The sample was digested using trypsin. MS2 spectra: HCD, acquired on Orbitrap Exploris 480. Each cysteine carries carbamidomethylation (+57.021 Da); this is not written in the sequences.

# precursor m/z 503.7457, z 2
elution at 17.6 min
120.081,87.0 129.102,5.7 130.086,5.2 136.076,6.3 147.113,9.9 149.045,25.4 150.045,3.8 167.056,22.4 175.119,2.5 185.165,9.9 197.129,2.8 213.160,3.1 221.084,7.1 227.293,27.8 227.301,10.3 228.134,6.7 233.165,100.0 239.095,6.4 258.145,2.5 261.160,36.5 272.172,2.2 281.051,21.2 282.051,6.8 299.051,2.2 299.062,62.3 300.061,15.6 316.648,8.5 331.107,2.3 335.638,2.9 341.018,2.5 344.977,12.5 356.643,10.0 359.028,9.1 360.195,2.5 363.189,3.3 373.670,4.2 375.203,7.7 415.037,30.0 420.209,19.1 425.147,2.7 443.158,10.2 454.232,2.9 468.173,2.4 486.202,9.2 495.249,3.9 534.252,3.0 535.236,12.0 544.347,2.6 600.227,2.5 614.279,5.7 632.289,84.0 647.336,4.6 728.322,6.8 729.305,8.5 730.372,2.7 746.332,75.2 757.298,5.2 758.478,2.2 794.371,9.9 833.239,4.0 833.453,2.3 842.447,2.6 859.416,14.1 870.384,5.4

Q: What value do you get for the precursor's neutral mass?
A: It comes to 1005.477 Da, via (m/z − 1.00728) × 2.

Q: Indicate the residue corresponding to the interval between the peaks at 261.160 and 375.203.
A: Gap: 114.043 | Match: asparagine (N) | Residue mass: 114.043

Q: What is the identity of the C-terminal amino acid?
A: K = lysine.

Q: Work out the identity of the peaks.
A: F immonium (120.081); y(1)-H2O+ (129.102); y(1)-NH3+ (130.086); y(1)+ (147.113); int LN (228.134); a(2)+ (233.165); y(2)-H2O+ (258.145); b(2)+ (261.160); y(6)++ (316.648); y(3)+ (363.189); y(7)++ (373.670); b(3)+ (375.203); y(4)+ (420.209); y(5)+ (535.236); y(6)-H2O+ (614.279); y(6)+ (632.289); y(7)-H2O+ (728.322); y(7)-NH3+ (729.305); y(7)+ (746.332); y(8)+ (859.416)

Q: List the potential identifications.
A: FLNPDGSEK
Match confidence: high, 99%